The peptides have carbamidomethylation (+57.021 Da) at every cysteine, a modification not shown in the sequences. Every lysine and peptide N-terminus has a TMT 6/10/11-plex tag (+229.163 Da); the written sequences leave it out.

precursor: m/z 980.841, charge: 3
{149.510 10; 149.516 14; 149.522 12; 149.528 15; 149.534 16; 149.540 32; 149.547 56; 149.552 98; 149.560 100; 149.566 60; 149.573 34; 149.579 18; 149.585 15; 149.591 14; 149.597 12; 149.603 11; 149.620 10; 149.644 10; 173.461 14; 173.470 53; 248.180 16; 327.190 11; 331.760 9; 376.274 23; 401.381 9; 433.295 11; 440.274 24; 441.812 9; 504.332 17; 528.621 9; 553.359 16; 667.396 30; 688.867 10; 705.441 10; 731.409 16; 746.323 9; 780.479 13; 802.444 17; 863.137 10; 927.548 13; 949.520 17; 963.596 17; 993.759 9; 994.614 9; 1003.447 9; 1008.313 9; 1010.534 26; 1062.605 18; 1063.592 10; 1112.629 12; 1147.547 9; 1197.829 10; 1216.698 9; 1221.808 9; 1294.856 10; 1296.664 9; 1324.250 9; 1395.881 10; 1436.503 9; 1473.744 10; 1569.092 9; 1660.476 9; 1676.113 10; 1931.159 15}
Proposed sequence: QITETFIANEGMYTGQFIYAGK
How sure: confident
Theoretical neutral mass: 2939.5145 Da; Protein's organism: Chaetomium thermophilum
Peaks accounted for: y_1 = 376.274; y_2 = 433.295; y_3 = 504.332; y_4 = 667.396; y_10++ = 688.867; y_5 = 780.479; b_5 = 802.444; y_6 = 927.548; b_6 = 949.520; b_7 = 1062.605; y_8 = 1112.629

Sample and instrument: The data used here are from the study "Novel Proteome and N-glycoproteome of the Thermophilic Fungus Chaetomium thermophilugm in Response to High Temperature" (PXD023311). Organism(s): Thermochaetoides thermophila. Sample details: strain: CGMCC 3.17990; material: mycelium; medium: CCM medium; time: 3 days growth; temperature: 30, 50 and 55 °C mixed in one TMT set; fraction: 12. Digested with trypsin. MS/MS on Q Exactive Plus, fragmentation by HCD.